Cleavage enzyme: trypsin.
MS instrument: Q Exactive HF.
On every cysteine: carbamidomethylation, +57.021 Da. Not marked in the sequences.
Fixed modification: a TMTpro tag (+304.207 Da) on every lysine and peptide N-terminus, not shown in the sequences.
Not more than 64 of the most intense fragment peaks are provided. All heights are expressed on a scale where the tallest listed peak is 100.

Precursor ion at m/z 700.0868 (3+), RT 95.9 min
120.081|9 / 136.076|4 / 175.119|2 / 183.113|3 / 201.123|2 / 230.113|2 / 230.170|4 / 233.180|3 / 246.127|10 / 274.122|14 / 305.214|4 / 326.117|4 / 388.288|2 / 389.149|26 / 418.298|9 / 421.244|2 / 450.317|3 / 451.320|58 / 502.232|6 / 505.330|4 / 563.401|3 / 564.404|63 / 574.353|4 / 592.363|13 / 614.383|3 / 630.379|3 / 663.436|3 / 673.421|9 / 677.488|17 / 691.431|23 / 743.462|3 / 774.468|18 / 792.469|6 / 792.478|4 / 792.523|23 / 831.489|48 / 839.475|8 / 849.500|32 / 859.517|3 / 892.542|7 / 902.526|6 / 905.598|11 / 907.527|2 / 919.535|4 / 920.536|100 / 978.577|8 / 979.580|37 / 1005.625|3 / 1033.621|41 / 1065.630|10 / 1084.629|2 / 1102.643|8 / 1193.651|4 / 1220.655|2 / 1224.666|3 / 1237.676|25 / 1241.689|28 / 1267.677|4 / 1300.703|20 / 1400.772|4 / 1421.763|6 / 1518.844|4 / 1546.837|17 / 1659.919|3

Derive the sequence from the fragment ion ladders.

The precursor ion at m/z 700.0868 carries charge 3+, so its neutral mass is 2097.239 Da.

Start at 19.018 (water plus a proton) and follow the y series from the C-terminus:
y1 451.320: +432.302 = K(+304.21)
y2 564.404: +113.084 = L/I
y3 677.488: +113.084 = L/I
y5 905.598: +228.110 = tentatively D + L/I, or E + V, or M + P, order unknown
y6 1065.630: +160.032 = C(+57.02)
How far from the last y ion to MH+? 1032.62 = an unread stretch

Here is the b series, read from the N-terminus and starting from a proton (1.007):
b1 418.298: +417.291 = L/I with the terminal +304.21
b2 505.330: +87.032 = S
b3 592.363: +87.033 = S
b4 691.431: +99.068 = V
b5 792.478: +101.047 = T
b6 849.500: +57.022 = G
b7 920.536: +71.036 = A
b8 1033.621: +113.085 = L/I
b9 1193.651: +160.030 = C(+57.02)
b11 1421.763: +228.112 = tentatively D + L/I, or E + V, or M + P, order unknown
Remainder from the last b ion to MH+ minus water: 658.47 = an unread stretch

Sequence with mass gaps: LSSVTGALC[228.112]LLK. Each L may be isoleucine.

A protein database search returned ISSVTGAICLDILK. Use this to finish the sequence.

LD accounts for the 228.112 gap (calc. 228.111).
Peptide mass: 2097.236 Da (calculated).

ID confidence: almost certain, 99%
Assigned peaks:
183.11 int VT-H2O
201.12 int VT
230.11 int TGA
246.13 int IC-CO
274.12 int IC
305.21 cleaved tag
389.15 int CLD
418.30 b1
451.32 y1
502.23 int ICLD
505.33 b2
564.40 y2
574.35 b3-H2O
592.36 b3
663.44 a4
673.42 b4-H2O
677.49 y3
691.43 b4
774.47 b5-H2O
792.48 b5
831.49 b6-H2O
849.50 b6
892.54 a7
902.53 b7-H2O
905.60 y5
920.54 b7
1005.63 a8
1033.62 b8
1065.63 y6
1193.65 b9
1421.76 b11